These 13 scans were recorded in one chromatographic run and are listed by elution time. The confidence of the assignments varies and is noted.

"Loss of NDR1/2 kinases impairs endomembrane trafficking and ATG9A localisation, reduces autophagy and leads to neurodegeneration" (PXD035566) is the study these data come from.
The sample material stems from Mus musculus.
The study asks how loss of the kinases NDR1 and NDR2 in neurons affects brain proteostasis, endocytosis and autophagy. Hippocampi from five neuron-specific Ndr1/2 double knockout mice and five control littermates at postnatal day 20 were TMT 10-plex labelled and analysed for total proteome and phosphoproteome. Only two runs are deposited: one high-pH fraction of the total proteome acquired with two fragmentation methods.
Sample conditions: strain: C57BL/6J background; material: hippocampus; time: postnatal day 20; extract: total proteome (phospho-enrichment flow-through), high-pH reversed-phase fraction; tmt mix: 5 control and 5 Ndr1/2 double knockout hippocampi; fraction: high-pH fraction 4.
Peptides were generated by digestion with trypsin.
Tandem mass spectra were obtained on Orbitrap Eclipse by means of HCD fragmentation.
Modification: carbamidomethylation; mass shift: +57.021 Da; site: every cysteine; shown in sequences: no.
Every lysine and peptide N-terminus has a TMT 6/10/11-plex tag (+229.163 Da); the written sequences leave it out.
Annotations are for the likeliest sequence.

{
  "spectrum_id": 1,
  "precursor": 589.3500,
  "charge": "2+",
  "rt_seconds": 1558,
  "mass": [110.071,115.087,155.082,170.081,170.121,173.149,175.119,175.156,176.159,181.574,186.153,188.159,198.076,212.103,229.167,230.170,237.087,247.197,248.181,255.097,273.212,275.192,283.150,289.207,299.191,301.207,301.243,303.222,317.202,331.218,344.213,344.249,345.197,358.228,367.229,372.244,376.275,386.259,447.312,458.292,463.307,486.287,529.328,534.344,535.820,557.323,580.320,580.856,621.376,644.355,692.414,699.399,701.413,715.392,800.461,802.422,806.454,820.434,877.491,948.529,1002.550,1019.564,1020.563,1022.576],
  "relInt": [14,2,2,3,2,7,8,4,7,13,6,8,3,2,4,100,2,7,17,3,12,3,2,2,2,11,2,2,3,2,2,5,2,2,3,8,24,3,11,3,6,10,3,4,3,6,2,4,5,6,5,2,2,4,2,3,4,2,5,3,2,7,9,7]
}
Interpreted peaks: 230.170 is whole tag; 273.212 is a1; 301.207 is b1; 344.249 is a2; 372.244 is b2; 376.275 is y1; 458.292 is a3; 463.307 is y2; 486.287 is b3; 529.328 is a4; 534.344 is y3; 557.323 is b4; 621.376 is y4; 644.355 is b5; 692.414 is y5; 715.392 is b6; 802.422 is b7; 806.454 is y6; 877.491 is y7
What it could be:
1) AANASASK: 99%
Calculated monoisotopic mass: 1176.6868 Da
Neutral mass: 1176.685 Da
Peptide ends: one end was not made by the enzyme

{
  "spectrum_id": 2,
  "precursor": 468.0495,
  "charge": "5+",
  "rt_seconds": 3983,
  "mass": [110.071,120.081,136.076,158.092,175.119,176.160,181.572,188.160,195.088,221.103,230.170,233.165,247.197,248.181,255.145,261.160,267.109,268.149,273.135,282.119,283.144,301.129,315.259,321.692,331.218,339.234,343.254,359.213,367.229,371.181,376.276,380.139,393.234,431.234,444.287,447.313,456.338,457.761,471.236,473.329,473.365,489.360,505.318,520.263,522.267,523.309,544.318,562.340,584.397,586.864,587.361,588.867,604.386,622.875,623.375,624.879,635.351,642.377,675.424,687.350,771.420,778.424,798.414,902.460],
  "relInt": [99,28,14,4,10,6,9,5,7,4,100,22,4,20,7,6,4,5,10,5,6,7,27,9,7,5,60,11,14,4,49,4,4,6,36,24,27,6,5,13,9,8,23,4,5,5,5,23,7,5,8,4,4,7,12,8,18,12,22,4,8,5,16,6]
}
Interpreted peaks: 110.071 is imm(H); 120.081 is imm(F); 230.170 is whole tag; 282.119 is int GHS; 315.259 is a1; 321.692 is y3++; 343.254 is b1; 376.276 is y1; 456.338 is b2; 471.236 is int HSFV; 505.318 is y2; 520.263 is y6++; 584.397 is b3; 642.377 is y3; 771.420 is y4; 902.460 is y5
What it could be:
1) ILQAN(deam)GHSFVHMEHEK: 90%
Calculated monoisotopic mass: 2335.2149 Da
Neutral mass: 2335.211 Da

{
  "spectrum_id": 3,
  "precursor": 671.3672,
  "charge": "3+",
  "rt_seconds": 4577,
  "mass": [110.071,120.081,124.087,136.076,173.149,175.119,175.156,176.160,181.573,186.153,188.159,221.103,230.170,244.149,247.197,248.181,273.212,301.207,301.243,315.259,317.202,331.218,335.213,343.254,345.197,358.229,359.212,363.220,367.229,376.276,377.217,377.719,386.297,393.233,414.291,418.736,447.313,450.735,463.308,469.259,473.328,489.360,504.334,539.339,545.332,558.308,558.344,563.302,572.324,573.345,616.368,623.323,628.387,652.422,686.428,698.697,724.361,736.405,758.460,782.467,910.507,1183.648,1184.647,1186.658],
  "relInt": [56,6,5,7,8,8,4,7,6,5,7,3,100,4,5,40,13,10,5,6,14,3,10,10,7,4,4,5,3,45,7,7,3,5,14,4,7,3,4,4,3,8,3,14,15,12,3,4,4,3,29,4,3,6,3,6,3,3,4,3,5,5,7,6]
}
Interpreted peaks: 110.071 is imm(H); 136.076 is imm(Y); 230.170 is whole tag; 273.212 is a1; 301.207 is b1; 376.276 is y1; 377.217 is b5++; 377.719 is b5++ isotope; 386.297 is a2; 414.291 is b2; 450.735 is b6++; 539.339 is y2; 545.332 is b3; 616.368 is b4; 652.422 is y3; 910.507 is y5
What it could be:
1) AIMAHM(ox)TVEEIYK picked at isotope +2: 99%
Calculated monoisotopic mass: 2009.0732 Da
Neutral mass: 2011.080 Da (M+2 peak)

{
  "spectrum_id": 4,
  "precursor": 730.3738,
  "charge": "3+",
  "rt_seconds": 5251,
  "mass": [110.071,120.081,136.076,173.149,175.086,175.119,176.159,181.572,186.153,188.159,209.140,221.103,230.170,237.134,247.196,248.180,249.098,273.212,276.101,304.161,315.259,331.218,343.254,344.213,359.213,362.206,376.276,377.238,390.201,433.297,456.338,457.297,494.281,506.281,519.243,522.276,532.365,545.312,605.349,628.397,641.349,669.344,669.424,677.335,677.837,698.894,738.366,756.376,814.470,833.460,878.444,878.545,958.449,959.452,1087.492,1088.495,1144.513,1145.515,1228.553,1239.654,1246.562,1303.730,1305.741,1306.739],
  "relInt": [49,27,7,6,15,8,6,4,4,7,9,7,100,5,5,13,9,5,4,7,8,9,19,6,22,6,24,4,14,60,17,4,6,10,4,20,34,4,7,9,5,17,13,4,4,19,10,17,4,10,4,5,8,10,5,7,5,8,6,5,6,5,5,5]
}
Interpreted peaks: 110.071 is imm(H); 120.081 is imm(F); 136.076 is imm(Y); 209.140 is int HV-CO; 230.170 is whole tag; 237.134 is int HV; 331.218 is a1; 359.213 is b1; 376.276 is y1; 433.297 is y2; 494.281 is a2; 522.276 is b2; 532.365 is y3; 641.349 is a3; 669.344 is b3; 669.424 is y4; 738.366 is b4-H2O; 756.376 is b4; 958.449 is b5; 959.452 is b5 isotope; 1087.492 is b6; 1144.513 is b7
What it could be:
1) EYFSW(ox)EGTFQHVGK: 90%
Calculated monoisotopic mass: 2188.0995 Da
Neutral mass: 2188.100 Da

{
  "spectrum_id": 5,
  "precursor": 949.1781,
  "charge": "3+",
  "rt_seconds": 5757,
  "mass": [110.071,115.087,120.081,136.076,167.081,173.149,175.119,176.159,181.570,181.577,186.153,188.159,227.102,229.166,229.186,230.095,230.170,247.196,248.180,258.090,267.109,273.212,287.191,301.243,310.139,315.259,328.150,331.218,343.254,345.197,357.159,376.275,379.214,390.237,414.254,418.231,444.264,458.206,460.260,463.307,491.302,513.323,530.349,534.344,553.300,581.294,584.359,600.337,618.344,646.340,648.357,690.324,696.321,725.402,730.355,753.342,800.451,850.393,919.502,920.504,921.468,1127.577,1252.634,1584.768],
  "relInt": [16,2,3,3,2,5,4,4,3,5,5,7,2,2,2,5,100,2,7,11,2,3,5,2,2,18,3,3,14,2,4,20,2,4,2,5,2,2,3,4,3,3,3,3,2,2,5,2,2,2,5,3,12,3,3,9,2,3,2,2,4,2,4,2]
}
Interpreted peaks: 230.170 is whole tag; 315.259 is a1; 343.254 is b1; 376.275 is y1; 460.260 is y6++; 463.307 is y2; 534.344 is y3; 600.337 is b3; 800.451 is b5; 919.502 is y6; 920.504 is y6 isotope
What it could be:
1) IPCVTPETVVIRSEDQEQASK picked at isotope +1: 90%
Calculated monoisotopic mass: 2843.5105 Da
Neutral mass: 2844.512 Da (M+1 peak)

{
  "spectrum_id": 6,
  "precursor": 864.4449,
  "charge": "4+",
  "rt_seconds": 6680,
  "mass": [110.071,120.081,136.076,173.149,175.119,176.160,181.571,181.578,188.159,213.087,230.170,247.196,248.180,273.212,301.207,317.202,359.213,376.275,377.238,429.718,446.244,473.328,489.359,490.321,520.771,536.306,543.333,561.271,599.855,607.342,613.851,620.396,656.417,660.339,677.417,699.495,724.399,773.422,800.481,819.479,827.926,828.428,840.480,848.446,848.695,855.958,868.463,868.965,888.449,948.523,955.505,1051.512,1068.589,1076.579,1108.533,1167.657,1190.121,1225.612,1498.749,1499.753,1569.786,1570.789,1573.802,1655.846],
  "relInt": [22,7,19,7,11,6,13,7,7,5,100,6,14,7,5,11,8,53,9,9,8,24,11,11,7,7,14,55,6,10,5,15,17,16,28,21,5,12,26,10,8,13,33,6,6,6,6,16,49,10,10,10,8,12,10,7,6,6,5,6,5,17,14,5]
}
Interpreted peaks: 136.076 is imm(Y); 230.170 is whole tag; 376.275 is y1; 536.306 is y2; 607.342 is y3; 613.851 is b8++; 868.463 is y12++; 868.965 is y12++ isotope
What it could be:
1) QLRVEELEM(ox)TEDIRLEPDLYEACK picked at isotope +1: 60%
Neutral mass: 3453.750 Da (M+1 peak)

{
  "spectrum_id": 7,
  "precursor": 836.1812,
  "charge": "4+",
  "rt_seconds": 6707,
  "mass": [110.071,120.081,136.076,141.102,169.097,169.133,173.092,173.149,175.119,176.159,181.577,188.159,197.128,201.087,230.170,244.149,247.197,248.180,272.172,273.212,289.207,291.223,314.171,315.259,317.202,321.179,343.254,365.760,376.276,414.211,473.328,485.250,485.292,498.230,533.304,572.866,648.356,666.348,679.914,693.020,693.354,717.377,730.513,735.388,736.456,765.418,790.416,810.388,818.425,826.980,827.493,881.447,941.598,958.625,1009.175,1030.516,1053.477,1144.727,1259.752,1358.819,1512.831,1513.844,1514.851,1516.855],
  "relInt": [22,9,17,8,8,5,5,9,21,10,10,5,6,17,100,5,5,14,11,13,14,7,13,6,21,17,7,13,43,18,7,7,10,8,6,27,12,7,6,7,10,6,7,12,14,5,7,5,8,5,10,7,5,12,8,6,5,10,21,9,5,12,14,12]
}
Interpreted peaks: 120.081 is imm(F); 136.076 is imm(Y); 175.119 is y1; 230.170 is whole tag; 289.207 is a1; 317.202 is b1; 321.179 is y4++; 414.211 is y6++; 485.250 is y3; 485.292 is b3; 498.230 is int PRED; 648.356 is b4; 693.020 is y17+++; 693.354 is y17+++ isotope; 717.377 is b5-H2O; 735.388 is b5; 790.416 is y13++; 810.388 is y6-NH3; 881.447 is b14++; 1030.516 is y17-NH3++; 1053.477 is y8-NH3
What it could be:
1) SPAYSVSTIEPREDLLSPVQDADRFYR picked at isotope +1: 90%
Calculated monoisotopic mass: 3339.6938 Da
Neutral mass: 3340.696 Da (M+1 peak)

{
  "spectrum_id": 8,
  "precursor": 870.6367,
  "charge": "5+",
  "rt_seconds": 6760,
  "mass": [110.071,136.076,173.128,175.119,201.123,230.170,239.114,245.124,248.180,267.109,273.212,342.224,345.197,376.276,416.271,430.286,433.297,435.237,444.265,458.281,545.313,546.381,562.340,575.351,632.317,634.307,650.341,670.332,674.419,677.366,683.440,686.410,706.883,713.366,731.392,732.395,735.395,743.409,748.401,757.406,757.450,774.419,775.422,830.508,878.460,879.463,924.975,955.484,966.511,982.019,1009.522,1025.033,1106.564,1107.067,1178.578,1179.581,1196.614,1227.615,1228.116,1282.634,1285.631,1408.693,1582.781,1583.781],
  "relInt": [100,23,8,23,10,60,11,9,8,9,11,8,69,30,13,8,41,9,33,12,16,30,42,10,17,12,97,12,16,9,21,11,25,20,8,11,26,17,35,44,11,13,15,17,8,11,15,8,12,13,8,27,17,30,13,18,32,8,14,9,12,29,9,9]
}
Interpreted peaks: 110.071 is imm(H); 136.076 is imm(Y); 173.128 is int SI-CO; 175.119 is y1; 201.123 is int SI; 230.170 is whole tag; 239.114 is int TH; 245.124 is y2-NH3; 267.109 is int HE; 345.197 is b1; 416.271 is a2; 435.237 is b6++; 444.265 is b2; 575.351 is y5; 632.317 is b15+++; 650.341 is b10++; 670.332 is b16+++; 674.419 is y6; 706.883 is b11++; 713.366 is b5; 748.401 is b12-H2O++; 757.406 is b12++; 924.975 is y16++; 1025.033 is y18++; 1106.564 is y19++; 1107.067 is y19++ isotope; 1179.581 is y10-NH3; 1196.614 is y10; 1227.615 is y21++; 1228.116 is y21++ isotope; 1408.693 is y12
What it could be:
1) DVPGDRTTIDLTHEDNQYSIGNLRPDTEYEVSLISR picked at isotope +1: 98%
Calculated monoisotopic mass: 4347.1458 Da
Neutral mass: 4348.147 Da (M+1 peak)

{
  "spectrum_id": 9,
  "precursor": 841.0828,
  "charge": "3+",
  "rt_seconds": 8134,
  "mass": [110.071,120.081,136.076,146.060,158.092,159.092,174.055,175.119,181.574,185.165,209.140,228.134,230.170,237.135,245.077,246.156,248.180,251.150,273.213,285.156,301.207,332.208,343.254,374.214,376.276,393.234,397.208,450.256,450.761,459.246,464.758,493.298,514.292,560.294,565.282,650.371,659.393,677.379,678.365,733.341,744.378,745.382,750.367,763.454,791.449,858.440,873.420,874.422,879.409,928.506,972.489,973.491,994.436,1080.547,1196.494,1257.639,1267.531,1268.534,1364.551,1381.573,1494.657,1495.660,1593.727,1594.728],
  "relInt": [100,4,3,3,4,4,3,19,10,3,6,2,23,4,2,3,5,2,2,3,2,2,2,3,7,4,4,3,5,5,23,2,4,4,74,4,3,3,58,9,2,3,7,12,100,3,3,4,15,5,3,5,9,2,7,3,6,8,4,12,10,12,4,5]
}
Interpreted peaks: 110.071 is imm(H); 136.076 is imm(Y); 158.092 is y1-NH3; 159.092 is imm(W); 175.119 is y1; 209.140 is int HV-CO; 228.134 is int IN; 230.170 is whole tag; 237.135 is int HV; 245.077 is int DE; 246.156 is y2; 251.150 is int LH; 374.214 is y3; 393.234 is b1; 450.256 is b2; 464.758 is b6++; 514.292 is b7++; 560.294 is y4; 565.282 is b3; 650.371 is a4; 678.365 is b4; 733.341 is y5-NH3; 750.367 is y5; 763.454 is a5; 791.449 is b5; 879.409 is y6; 928.506 is b6; 994.436 is y7; 1196.494 is y9; 1267.531 is y10; 1268.534 is y10 isotope; 1364.551 is y11-NH3; 1381.573 is y11; 1494.657 is y12; 1495.660 is y12 isotope; 1593.727 is y13; 1594.728 is y13 isotope
What it could be:
1) YGDILHVINASDDEW(kyn)WQAR: 85%
Calculated monoisotopic mass: 2520.2236 Da
Neutral mass: 2520.227 Da

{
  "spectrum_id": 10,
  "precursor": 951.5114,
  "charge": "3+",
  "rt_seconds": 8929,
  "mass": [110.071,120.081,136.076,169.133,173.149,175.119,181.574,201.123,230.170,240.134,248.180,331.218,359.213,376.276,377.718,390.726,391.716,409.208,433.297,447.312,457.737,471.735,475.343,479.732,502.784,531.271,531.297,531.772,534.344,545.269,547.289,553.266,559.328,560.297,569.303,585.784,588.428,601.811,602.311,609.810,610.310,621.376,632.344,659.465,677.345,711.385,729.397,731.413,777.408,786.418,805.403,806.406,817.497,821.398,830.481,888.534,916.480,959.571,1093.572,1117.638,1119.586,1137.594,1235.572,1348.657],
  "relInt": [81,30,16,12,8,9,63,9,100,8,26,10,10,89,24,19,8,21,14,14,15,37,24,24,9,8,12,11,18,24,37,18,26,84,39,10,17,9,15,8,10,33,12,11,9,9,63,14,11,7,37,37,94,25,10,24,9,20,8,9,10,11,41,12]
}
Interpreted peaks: 110.071 is imm(H); 120.081 is imm(F); 230.170 is whole tag; 331.218 is a1; 359.213 is b1; 376.276 is y1; 475.343 is y2; 479.732 is b6++; 553.266 is b7++; 588.428 is y3; 602.311 is b3-H2O; 609.810 is b8++; 610.310 is b8++ isotope; 659.465 is y4; 677.345 is b4; 777.408 is a5; 805.403 is b5; 806.406 is b5 isotope
What it could be:
1) EFNGQH(ox)FILEEAITGDFALVK: 55%
Neutral mass: 2851.512 Da

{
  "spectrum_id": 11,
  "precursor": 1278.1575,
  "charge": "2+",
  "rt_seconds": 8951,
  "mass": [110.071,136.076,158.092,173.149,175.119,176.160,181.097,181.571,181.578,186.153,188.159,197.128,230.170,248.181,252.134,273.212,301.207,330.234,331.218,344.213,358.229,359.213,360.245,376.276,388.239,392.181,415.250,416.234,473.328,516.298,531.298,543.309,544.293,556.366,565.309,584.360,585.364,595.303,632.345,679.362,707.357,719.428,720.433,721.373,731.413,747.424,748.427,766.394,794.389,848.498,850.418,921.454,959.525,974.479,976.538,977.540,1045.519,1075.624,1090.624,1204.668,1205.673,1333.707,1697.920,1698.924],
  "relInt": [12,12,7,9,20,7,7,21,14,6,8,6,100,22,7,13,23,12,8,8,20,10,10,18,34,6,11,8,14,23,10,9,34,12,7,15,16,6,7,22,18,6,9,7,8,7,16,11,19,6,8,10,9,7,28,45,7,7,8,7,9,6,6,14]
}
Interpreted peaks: 136.076 is imm(Y); 158.092 is y1-NH3; 175.119 is y1; 230.170 is whole tag; 331.218 is a1; 359.213 is b1; 388.239 is a2; 416.234 is b2; 516.298 is a3; 544.293 is b3; 565.309 is y5; 679.362 is a4; 707.357 is b4; 766.394 is a5; 794.389 is b5; 848.498 is y8; 974.479 is b7-CH4SO; 1045.519 is b8-CH4SO; 1075.624 is y10; 1204.668 is y11; 1205.673 is y11 isotope; 1333.707 is y12; 1697.920 is y16-CH4SO
What it could be:
1) Q(deam)GQYSPM(ox)AIEEQVAVIYAGVR: 60%
2) QGQ(deam)YSPM(ox)AIEEQVAVIYAGVR: 35%
Neutral mass: 2554.300 Da

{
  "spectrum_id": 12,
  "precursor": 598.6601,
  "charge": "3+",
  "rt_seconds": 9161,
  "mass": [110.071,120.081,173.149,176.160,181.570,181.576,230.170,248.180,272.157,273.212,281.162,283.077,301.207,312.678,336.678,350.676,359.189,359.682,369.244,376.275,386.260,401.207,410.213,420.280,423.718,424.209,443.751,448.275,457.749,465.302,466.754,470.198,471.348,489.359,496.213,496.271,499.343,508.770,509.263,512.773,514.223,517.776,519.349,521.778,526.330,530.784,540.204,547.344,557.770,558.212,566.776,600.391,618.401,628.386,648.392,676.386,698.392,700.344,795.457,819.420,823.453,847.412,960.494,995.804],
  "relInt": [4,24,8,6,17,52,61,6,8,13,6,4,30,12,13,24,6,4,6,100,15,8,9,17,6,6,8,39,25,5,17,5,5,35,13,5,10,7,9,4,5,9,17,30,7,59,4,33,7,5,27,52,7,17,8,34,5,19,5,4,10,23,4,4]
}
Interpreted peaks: 120.081 is imm(F); 230.170 is whole tag; 273.212 is a1; 301.207 is b1; 376.275 is y1; 420.280 is a2; 448.275 is b2; 471.348 is y2-H2O; 489.359 is y2; 519.349 is a3; 547.344 is b3; 600.391 is y3-H2O; 618.401 is y3; 700.344 is b4; 819.420 is a5; 847.412 is b5; 960.494 is b6
What it could be:
1) AFVEFLTDEIK with an aluminium ion in place of three protons (+23.958 Da); the site is not settled: 90%
Neutral mass: 1792.958 Da

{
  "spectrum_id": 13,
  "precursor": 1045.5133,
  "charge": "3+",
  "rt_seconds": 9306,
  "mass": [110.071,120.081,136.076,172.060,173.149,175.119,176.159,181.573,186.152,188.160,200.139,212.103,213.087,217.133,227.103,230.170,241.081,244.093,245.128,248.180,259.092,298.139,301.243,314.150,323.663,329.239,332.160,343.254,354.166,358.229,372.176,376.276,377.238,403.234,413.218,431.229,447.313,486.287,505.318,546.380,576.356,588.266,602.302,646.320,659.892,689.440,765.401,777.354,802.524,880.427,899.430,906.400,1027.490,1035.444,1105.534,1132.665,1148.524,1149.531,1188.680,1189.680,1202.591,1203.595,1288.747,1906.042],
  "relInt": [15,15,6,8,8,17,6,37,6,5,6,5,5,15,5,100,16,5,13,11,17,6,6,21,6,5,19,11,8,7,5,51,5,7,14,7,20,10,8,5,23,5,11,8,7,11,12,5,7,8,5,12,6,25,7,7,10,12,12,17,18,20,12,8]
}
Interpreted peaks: 230.170 is whole tag; 354.166 is int EEL-H2O; 358.229 is b1; 372.176 is int EEL; 376.276 is y1; 486.287 is b2; 505.318 is y2; 646.320 is b3; 765.401 is y4; 777.354 is b4; 880.427 is y5; 906.400 is b5; 1035.444 is b6; 1105.534 is y7; 1148.524 is b7; 1149.531 is b7 isotope; 1202.591 is y8; 1203.595 is y8 isotope
What it could be:
1) QQCMEELVNLITQDPPQDMEEK picked at isotope +1: 99%
Calculated monoisotopic mass: 3132.5183 Da
Neutral mass: 3133.518 Da (M+1 peak)